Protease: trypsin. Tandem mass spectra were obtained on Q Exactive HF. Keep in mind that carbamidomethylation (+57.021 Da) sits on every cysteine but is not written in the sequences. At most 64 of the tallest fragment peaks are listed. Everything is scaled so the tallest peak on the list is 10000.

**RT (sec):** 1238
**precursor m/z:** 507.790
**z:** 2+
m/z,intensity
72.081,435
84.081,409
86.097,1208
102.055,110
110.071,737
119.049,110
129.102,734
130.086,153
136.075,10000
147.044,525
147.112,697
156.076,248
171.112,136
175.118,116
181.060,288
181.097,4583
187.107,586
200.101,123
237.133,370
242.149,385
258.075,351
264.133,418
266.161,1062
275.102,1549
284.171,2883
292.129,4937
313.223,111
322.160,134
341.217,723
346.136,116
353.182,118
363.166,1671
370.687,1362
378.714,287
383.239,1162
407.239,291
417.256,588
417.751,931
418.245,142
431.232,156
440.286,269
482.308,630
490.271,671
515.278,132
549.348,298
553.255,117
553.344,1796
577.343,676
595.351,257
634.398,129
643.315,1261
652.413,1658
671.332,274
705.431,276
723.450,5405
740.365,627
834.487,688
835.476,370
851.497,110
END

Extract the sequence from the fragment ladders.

The precursor m/z of 507.790 at charge 2+ translates to a neutral mass of 1013.565 Da.

The y series goes from the C-terminus, and its starting value is water plus a proton (19.018):
y1 147.112: +128.094 = K
y2 284.171: +137.059 = H
y3 383.239: +99.068 = V
y4 482.308: +99.069 = V
y5 553.344: +71.036 = A
y6 652.413: +99.069 = V
y7 723.450: +71.037 = A
Intact peptide (MH+) less the final y ion: 291.12 = maybe Q + Y; order not shown

b series, reading in from the N-terminus, initial value a proton (1.007):
b2 292.129: +291.122 = maybe Q + Y; order not shown
b3 363.166: +71.037 = A

Reading, N- to C-terminus: <gap 291.122>AVAVVHK (unresolved stretches are given as masses).

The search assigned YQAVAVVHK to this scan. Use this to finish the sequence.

291.122 = YQ (calculated 291.122)
Its calculated mass is 1013.566 Da, and the precursor gives 1013.565.

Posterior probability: 99%
Peaks accounted for: {"imm(V)": 72.081, "imm(K-NH3)": 84.081, "imm(H)": 110.071, "y1-H2O": 129.102, "y1-NH3": 130.086, "imm(Y)": 136.075, "y1": 147.112, "internal-AV": 171.112, "internal-QA": 200.101, "internal-VH": 237.133, "internal-AVA": 242.149, "a2": 264.133, "y2-H2O": 266.161, "b2-NH3": 275.102, "y2": 284.171, "b2": 292.129, "internal-AVAV": 341.217, "b3-NH3": 346.136, "b3": 363.166, "y3": 383.239, "internal-AVVH": 407.239, "y4": 482.308, "y5": 553.344, "y6": 652.413, "y7": 723.450, "y8-NH3": 834.487}